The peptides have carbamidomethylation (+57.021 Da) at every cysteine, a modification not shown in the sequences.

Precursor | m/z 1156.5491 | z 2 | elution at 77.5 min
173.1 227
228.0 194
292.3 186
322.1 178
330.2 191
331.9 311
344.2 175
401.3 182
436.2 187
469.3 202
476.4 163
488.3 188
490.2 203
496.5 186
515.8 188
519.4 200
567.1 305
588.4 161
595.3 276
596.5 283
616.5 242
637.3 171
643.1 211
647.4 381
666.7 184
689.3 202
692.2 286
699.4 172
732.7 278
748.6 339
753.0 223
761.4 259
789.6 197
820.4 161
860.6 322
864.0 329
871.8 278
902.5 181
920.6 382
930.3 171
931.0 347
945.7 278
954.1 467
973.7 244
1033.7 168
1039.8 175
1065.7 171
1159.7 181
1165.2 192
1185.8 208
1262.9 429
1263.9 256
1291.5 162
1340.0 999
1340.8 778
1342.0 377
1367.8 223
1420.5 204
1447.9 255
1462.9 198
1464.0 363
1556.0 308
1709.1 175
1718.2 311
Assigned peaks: -
Putative peptide: unidentified
Neutral mass: 2311.084 Da

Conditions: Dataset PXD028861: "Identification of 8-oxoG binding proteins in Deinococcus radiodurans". The sample originates from Deinococcus radiodurans R1 = ATCC 13939 = DSM 20539. Conditions of this sample: strain: R1 (ATCC 13939); material: whole-cell lysate; genotype: wild type; treatment: 8-oxoG-modified RNA bait; medium: TGY; time: harvested at OD600 0.8; extract: RNA affinity pull-down eluate. The peptides result from digestion with trypsin. Fragmentation type: HCD. Fragment tolerance: 0.5 m/z.